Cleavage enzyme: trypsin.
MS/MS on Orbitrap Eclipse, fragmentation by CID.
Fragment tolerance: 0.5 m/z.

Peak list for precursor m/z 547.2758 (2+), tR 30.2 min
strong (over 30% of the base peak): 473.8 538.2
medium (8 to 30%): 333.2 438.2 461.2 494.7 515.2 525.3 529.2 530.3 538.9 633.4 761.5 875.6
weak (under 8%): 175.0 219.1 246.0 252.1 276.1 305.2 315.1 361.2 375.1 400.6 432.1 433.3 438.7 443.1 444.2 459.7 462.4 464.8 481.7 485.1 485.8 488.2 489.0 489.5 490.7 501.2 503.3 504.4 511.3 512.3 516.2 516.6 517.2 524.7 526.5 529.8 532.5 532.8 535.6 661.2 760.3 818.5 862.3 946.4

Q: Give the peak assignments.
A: 219.1: y2 | 276.1: y3 | 333.2: y4 | 461.2: y5 | 433.3: b1 | 504.4: b2 | 633.4: b3 | 761.5: b4 | 818.5: b5 | 875.6: b6 | 946.4: b7 | 538.2: precursor-H2O++ | 462.4: y5 13C

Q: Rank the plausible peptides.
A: [TMTpro]-QAEQGGAE - 0.99